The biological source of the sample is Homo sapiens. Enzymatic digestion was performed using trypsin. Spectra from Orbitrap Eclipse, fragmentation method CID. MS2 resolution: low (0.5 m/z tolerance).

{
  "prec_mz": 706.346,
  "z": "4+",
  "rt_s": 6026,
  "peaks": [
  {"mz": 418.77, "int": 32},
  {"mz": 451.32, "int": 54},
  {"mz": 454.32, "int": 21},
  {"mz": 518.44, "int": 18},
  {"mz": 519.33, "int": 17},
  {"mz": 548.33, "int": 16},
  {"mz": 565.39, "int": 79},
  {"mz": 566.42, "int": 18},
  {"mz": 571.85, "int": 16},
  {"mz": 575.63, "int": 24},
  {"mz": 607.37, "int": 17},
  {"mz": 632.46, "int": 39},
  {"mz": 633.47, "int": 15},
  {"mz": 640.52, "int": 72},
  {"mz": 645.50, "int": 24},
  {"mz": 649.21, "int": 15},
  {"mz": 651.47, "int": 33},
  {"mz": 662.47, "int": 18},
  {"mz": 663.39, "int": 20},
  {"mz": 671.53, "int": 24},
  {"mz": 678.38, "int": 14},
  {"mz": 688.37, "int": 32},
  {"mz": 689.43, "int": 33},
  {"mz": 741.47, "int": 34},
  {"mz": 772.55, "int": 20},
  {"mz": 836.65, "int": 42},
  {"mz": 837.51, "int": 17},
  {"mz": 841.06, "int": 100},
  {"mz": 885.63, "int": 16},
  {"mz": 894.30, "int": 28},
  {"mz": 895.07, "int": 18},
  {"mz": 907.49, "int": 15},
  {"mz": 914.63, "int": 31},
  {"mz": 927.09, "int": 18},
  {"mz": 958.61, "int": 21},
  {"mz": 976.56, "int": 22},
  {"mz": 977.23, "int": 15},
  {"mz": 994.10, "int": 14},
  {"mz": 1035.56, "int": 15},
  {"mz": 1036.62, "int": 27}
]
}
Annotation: 451.32 [y1], 565.39 [y2], 571.85 [y6 2+], 607.37 [y7 2+], 772.55 [y10 2+], 894.30 [y12 2+], 958.61 [y13 2+], 994.10 [y14 2+], 632.46 [b3], 689.43 [b4], 907.49 [b6], 1035.56 [b7], 640.52 [b9 2+], 741.47 [b11 2+], 841.06 [b13 2+], 914.63 [b14 2+], 1036.62 [b16 2+], 548.33 [y2-NH3], 885.63 [y12-H2O 2+], 671.53 [y8 2+ or b4-H2O], 836.65 [y11 2+ or b5], 566.42 [y2 isotope], 633.47 [b3 isotope]
Best candidate: (+304.21)-DVLGM(+15.99)AQDEMAQAFEDWNK(+304.21) - 0.99
Elemental formula: C110[13C]14H190N26[15N]4O40S2; Share of listed intensity explained: 68%; Source protein: 6-phosphogluconate dehydrogenase, decarboxylating (PGD, P52209); Protein positions: 207-225; Taxon: Homo sapiens